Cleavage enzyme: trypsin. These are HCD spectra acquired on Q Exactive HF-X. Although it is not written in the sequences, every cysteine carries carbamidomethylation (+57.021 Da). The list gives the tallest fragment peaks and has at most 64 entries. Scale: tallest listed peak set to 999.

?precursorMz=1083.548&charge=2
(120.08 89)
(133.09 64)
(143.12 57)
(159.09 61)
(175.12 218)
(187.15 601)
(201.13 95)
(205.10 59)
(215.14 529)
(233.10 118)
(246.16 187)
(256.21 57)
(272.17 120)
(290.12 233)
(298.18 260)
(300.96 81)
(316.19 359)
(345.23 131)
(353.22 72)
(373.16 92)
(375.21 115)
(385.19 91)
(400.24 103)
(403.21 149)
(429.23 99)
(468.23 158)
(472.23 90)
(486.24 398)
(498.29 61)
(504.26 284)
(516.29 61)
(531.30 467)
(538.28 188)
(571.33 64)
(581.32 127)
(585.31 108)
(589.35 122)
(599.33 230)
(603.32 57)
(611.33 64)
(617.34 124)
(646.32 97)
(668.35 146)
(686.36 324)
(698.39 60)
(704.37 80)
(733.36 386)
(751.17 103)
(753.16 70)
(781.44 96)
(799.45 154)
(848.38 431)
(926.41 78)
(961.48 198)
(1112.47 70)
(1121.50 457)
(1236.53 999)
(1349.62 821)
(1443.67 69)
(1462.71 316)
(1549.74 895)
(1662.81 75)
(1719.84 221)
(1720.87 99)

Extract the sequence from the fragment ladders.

The precursor's neutral mass is 2165.081 Da, given m/z 1083.548 and charge 2+.

In the y series, reading runs from the C-terminus and begins at water plus a proton (19.018):
y1 175.12: +156.10 = R
y2 246.16: +71.04 = A
y3 345.23: +99.07 = V
y ion 531.30: +186.07 = a gap that fits W, or A + D, or E + G (order open)
y ion 646.32: +115.02 = D
y ion 733.36: +87.04 = S
y ion 848.38: +115.02 = D
y ion 961.48: +113.10 = L/I
y ion 1121.50: +160.02 = C(+57.02)
y ion 1236.53: +115.03 = D
y ion 1349.62: +113.09 = L/I
y ion 1462.71: +113.09 = L/I
y ion 1549.74: +87.03 = S
y ion 1662.81: +113.07 = L/I
y ion 1719.84: +57.03 = G
Between the last y ion and the whole peptide (MH+): 446.25 = a gap, left open

The b series goes from the N-terminus, and its starting value is a proton (1.007):
b2 215.14: +214.13 = a gap that fits L/I + T (order open)
b3 316.19: +101.05 = T
b5 504.26: +188.07 = a gap that fits G + M, or S + T (order open)
b6 617.34: +113.08 = L/I
b7 704.37: +87.03 = S

Across the two ladders, b 316.19 to the complement of y 1719.84: 131.07 = M

The steps fix (214.13 Da)TMGLSLLDCLDSD(186.07 Da)VAR, where a mass stands for residues that they leave open. Leu and Ile weigh the same, so both are written L.

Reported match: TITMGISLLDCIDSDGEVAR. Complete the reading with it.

- TI: calculated 214.132, observed 214.13
- GE: calculated 186.064, observed 186.07
Its calculated mass is 2165.034 Da, and the precursor gives 2165.081.

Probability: 90%
Peaks accounted for: y1 175.12, a2 187.15, IS internal 201.13, TM-CO internal 205.10, b2 215.14, TM internal 233.10, y2 246.16, TMG internal 290.12, b3-H2O 298.18, b3 316.19, y3 345.23, ITMG internal 403.21, b4-H2O 429.23, b5-H2O 486.24, b5 504.26, y5 531.30, a6 589.35, b6-H2O 599.33, b6 617.34, y6 646.32, b7-H2O 686.36, b7 704.37, y7 733.36, b8-H2O 799.45, y8 848.38, y9 961.48, y10 1121.50, y11 1236.53, y12 1349.62, y13 1462.71, y14 1549.74, y15 1662.81, y16 1719.84